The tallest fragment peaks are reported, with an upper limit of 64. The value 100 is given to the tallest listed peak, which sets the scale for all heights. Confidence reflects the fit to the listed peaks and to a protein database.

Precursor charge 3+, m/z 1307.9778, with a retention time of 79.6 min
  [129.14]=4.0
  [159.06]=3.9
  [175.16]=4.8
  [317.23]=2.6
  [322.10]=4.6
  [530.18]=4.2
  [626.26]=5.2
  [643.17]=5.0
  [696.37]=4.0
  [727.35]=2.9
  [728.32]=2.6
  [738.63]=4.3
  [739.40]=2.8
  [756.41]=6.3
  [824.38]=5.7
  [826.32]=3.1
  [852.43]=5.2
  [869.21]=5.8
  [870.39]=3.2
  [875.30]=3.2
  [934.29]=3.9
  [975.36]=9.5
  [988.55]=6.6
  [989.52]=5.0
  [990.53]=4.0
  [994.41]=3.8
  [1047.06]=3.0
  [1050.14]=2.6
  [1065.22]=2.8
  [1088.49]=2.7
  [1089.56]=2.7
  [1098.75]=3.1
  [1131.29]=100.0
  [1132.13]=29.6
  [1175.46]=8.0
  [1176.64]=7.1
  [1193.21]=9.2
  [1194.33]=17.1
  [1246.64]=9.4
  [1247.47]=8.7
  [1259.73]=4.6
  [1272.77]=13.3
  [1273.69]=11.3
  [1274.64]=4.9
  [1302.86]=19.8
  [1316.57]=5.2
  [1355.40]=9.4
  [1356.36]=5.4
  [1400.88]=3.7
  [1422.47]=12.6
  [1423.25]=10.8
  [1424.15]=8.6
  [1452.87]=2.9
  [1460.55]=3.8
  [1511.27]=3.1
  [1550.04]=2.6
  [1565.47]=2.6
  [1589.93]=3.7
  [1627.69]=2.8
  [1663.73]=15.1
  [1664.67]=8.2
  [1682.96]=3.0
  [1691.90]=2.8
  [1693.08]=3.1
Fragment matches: 175.16: y1 +R, 322.10: y2 +F, 727.35: y5 +QNY, 975.36: y7 +TF, 1088.49: y8 +I, 1175.46: y9 +S, 1246.64: y10 +A, 1460.55: y12 +TL, 1550.04: y27++, 696.37: b6, 824.38: b7 +Q, 994.41: b9 +AV, 1194.33: b11 +EA, 1176.64: y9 iso1, 1247.47: y10 iso1
Putative peptide: WSDGLHQAVEAKEGVQIQNENQTLASITFQNYFR [very likely, 90%]
Bonds covered: 12 of 33 | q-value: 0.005 | Stretches of unproven order: W1-H6, A8-V9, E10-A11, K12-Q22, T23-L24, T28-F29, Q30-Y32

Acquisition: The digestion used trypsin. Fragmentation by HCD; spectra measured on Orbitrap Fusion. Fragment tolerance: 0.5 m/z.